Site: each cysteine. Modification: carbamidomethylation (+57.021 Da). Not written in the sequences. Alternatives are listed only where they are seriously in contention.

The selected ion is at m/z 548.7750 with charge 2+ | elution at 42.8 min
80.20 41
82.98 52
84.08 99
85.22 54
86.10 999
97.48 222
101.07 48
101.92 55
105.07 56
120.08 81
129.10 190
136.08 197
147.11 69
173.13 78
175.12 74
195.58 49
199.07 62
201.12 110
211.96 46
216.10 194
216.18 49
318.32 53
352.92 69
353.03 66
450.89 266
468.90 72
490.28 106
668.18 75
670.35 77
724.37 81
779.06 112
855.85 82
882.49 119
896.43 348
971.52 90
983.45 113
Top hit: ISGDYAAPFR
Assignment confidence: 0.98
PTMs: none
Chemical formula: C50H73N13O15
Mass error: +0.5 ppm
Backbone bonds with an ion: 5 of 9
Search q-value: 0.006
Labelled peaks: L/I immonium = 86.10 | F immonium = 120.08 | Y immonium = 136.08 | a_2 = 173.13 | y_1 = 175.12 | b_2 = 201.12 | y_4 = 490.28 | y_6 = 724.37 | y_8 = 896.43 | y_9 = 983.45

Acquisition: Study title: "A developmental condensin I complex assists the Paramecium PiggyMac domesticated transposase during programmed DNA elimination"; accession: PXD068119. Sample origin: Paramecium tetraurelia. Peptides were generated by digestion with trypsin. For these measurements the instrument was timsTOF Pro 2.